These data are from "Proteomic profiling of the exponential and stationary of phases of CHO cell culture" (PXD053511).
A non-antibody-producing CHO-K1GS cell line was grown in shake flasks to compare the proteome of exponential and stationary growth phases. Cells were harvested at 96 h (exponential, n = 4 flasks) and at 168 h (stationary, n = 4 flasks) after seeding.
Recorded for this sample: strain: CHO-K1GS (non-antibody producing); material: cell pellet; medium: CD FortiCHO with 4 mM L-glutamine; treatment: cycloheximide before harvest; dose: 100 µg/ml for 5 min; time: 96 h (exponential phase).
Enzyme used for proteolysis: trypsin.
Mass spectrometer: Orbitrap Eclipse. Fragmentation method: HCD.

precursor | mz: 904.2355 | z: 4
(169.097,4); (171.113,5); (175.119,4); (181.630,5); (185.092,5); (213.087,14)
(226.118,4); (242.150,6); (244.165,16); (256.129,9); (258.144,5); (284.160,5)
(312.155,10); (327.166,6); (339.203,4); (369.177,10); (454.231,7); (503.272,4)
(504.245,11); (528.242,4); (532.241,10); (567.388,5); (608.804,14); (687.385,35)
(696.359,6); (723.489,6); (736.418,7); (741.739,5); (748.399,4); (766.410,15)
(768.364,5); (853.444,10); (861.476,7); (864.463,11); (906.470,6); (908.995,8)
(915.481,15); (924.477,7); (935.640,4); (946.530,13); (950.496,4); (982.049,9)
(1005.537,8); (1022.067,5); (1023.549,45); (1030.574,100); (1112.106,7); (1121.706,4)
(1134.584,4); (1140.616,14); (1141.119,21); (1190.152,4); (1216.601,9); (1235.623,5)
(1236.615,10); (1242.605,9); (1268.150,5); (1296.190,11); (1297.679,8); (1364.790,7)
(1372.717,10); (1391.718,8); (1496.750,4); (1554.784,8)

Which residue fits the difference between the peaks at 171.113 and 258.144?
Between the peaks lies a gap of 87.031, matching serine (S), for which the residue mass is 87.032.

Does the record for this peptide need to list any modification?
No, none.

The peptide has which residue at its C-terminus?
That is lysine (K).

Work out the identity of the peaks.
1030.57	y19^2
1023.55	b10
687.39	y19^3
1141.12	y21^2 13C
244.17	y2
213.09	internal-PD
1140.62	y21^2
946.53	y17^2
1296.19	y24^2
864.46	y24^3
369.18	internal-PDVG
532.24	internal-PDVGY
312.16	internal-VPD
982.05	y18^2
1391.72	b14
1554.78	b15
1005.54	b10-H2O
1112.11	y20^2
861.48	y15^2
1364.79	y12
454.23	b9-NH3^2
924.48	b9
906.47	b9-H2O
723.49	y6
696.36	b14^2
242.15	internal-AGI
741.74	y20^3
185.09	internal-SP
171.11	b2
1235.62	b12
1022.07	y19-NH3^2
284.16	internal-VSP
258.14	b3
567.39	y5
339.20	internal-PAGI
1190.15	y22^2
226.12	internal-PAG
169.10	internal-PA
935.64	y8
1121.71	y10
503.27	b10-H2O^2

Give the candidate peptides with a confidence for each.
1) AVSPPNKETVPDVGYPAGIDEINEADLVRPLLPK - very strong, 99%